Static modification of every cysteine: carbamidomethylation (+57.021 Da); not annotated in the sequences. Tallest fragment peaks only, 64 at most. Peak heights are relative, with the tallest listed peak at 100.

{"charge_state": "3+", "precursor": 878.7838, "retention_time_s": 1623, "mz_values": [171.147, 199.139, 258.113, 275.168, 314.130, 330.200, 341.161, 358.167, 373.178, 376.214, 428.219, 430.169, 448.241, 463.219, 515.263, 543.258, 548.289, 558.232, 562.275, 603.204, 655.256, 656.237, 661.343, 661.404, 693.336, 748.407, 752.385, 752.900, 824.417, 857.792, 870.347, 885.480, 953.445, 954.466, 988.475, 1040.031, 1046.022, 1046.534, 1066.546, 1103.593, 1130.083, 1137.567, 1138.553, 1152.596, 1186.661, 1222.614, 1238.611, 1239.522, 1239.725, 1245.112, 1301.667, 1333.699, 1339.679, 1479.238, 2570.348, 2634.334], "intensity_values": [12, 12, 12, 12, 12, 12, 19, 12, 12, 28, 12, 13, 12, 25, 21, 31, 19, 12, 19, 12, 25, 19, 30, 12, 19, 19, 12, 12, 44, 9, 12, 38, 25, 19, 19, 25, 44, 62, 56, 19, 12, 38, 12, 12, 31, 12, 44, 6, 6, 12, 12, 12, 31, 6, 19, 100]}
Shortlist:
#1 VVNDKFGIEEGLM(ox)TTVHSITATQK, probability 0.90
Modified residues: oxidation on M13
Formula: C114H188N30O39S
Calculated mass: 2633.3371 Da
Backbone bonds with an ion: 9 of 23
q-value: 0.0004
Neutral mass: 2633.330 Da
Fragment assignments: a2 at 171.147, y2 at 275.168, y3 at 376.214, b4 at 428.219, y7 at 748.407, y14²⁺ at 752.385, y8 at 885.480, y19²⁺ at 1040.031, b21²⁺ at 1130.083, y21-H2O²⁺ at 1152.596, y11 at 1186.661, b12 at 1301.667, y12 at 1333.699, p at 2634.334

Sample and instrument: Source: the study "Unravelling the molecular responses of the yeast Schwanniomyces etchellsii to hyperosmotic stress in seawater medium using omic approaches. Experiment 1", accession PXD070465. The sample: organism: Schwanniomyces etchellsii; strain: CECT 11406; material: yeast cells. Cleavage enzyme: trypsin. Data were collected on TripleTOF 6600+.